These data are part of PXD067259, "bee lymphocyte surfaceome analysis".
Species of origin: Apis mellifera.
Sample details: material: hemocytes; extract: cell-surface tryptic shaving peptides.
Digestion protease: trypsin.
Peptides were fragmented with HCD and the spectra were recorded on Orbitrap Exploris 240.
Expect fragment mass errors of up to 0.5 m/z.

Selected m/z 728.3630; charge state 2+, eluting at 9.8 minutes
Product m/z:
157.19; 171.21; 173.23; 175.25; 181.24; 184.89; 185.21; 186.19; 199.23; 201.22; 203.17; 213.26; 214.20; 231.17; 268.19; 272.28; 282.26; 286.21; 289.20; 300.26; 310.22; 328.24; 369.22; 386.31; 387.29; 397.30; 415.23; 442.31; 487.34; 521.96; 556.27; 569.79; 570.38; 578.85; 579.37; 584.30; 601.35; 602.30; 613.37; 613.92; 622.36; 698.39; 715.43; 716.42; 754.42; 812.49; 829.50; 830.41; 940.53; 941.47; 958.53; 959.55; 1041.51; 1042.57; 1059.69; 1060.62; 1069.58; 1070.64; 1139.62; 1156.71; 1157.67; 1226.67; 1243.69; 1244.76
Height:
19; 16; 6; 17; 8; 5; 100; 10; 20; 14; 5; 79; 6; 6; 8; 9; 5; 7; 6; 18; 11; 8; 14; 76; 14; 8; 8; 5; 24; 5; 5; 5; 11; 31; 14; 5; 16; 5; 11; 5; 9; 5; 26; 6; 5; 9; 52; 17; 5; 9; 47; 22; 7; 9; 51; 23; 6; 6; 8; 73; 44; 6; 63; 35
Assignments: y(1)-H2O at 157.19, y(1) at 175.25, a(2) at 185.21, b(2) at 213.26, a(3) at 272.28, b(3)-H2O at 282.26, y(2) at 289.20, b(3) at 300.26, y(3)-NH3 or a(4) at 369.22, y(3) at 386.31, y(3) iso1 at 387.29, b(4) at 397.30, y(7)²⁺ at 415.23, y(4) at 487.34, y(10)²⁺ at 578.85, y(5)-NH3 at 584.30, y(5) at 601.35, y(5) iso1 at 602.30, y(11)-H2O²⁺ at 613.37, y(11)²⁺ at 622.36, y(6)-NH3 at 698.39, y(6) at 715.43, y(6) iso1 at 716.42, y(7)-NH3 at 812.49, y(7) at 829.50, y(7) iso1 at 830.41, y(8)-H2O at 940.53, y(8)-NH3 at 941.47, y(8) at 958.53, y(8) iso1 at 959.55, y(9)-H2O at 1041.51, y(9)-NH3 or a(10) at 1042.57, y(9) at 1059.69, y(9) iso1 at 1060.62, b(10) at 1070.64, y(10) at 1156.71, y(10) iso1 at 1157.67, y(11)-NH3 at 1226.67, y(11) at 1243.69, y(11) iso1 at 1244.76
ID: VLSPTENNNTPNR
Estimated probability: 99%
Mods: none
Elemental formula: C59H98N20O23
Theoretical neutral mass: 1454.7114 Da
Error: +0.1 ppm
Matched intensity: 83%
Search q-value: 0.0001
Source protein: Restin homolog (LOC100576717, A0A7M7GAZ3)
Position in protein: 840-852
Measured neutral mass: 1454.711 Da
Order not shown by the fragments: V1-L2